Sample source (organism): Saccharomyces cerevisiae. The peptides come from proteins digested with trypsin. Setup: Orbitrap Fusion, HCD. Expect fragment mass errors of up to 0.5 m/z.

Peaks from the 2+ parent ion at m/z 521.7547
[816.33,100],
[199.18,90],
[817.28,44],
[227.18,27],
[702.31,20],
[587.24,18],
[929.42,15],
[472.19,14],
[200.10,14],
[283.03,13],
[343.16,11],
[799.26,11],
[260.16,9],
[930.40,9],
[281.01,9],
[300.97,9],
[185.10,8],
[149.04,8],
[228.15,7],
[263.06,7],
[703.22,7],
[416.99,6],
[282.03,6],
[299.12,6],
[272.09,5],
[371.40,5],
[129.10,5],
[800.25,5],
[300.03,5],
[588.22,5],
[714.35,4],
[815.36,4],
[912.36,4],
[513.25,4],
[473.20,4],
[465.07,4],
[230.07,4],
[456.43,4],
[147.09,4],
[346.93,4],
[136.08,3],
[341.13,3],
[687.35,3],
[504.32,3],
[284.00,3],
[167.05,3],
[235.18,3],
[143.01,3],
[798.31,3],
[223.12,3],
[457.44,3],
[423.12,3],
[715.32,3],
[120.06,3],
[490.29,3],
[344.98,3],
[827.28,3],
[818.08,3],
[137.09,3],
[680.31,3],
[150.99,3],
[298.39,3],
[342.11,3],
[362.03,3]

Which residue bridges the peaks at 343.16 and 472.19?
Here the gap is 129.03, a match for glutamate (E) with its residue mass of 129.04.

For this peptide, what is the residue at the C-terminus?
R, arginine.

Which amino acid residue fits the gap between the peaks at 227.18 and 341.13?
Here the gap is 113.95, a match for asparagine (N) with its residue mass of 114.04.

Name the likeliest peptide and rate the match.
- LLNDDEASR[+10.0083] (almost certain, 99%)

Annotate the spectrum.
{"y1-H2O": 167.05, "y1": 185.10, "a2": 199.18, "b2": 227.18, "y2": 272.09, "b3": 341.13, "y3": 343.16, "y4": 472.19, "y4 isotope": 473.20, "y5": 587.24, "y5 isotope": 588.22, "y6": 702.31, "y6 isotope": 703.22, "y7-H2O": 798.31, "y7-NH3": 799.26, "y7-NH3 isotope": 800.25, "y7": 816.33, "y7 isotope": 817.28, "y8-NH3": 912.36, "y8": 929.42, "y8 isotope": 930.40}

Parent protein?
Pleiotropic ABC efflux transporter of multiple drugs (PDR5, P33302), residues 468 to 476.

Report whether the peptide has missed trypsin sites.
There are none.

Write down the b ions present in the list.
b2 and b3.